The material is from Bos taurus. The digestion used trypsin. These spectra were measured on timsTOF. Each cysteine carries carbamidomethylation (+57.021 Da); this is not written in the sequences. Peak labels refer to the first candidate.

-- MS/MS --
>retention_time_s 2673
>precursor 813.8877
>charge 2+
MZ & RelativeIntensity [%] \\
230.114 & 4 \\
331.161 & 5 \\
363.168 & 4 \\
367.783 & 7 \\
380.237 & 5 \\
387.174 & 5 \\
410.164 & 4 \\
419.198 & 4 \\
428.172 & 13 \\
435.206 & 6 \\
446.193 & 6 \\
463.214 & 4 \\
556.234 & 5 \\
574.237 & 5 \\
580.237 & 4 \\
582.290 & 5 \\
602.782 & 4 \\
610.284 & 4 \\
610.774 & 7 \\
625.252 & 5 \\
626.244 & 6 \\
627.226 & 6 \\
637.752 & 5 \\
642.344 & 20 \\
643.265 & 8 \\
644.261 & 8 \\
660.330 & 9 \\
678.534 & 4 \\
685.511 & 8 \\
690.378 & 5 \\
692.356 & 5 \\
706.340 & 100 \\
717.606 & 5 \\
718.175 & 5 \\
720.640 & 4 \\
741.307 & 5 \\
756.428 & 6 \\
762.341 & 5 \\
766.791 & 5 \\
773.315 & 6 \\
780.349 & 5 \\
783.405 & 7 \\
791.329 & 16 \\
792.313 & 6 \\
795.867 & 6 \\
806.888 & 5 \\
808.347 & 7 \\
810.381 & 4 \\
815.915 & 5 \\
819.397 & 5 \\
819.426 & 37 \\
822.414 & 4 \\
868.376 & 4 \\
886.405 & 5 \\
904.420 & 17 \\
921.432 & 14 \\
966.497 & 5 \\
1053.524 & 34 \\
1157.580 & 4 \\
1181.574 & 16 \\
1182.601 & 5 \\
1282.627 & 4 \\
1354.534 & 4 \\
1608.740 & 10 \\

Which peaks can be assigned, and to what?
y6 (706.340), y7 (819.426), y9 (1053.524), y6-CH4SO (642.344), b8-NH3 (904.420), y10 (1181.574), b7-NH3 (791.329), b8 (921.432), b4-H2O (428.172), b6-NH3 (644.261), b6-H2O (643.265), b7 (808.347), b4 (446.193), b5 (574.237), a7 (780.349), y8 (966.497), y10-H2O^2 (582.290), b5-H2O (556.234), y12^2 (692.356), internal TTQ (331.161), internal TQ (230.114), y11 (1282.627)

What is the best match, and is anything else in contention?
ENTTQSFLPSEM(+15.99)VK - 99%

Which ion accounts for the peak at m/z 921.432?
Identity of m/z 921.432: b8 - the first 8 residues (ENTTQSFL), charge 1+.

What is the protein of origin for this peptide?
Telomere-associated protein RIF1 (RIF1, E1BCK1), residues 1889 to 1902.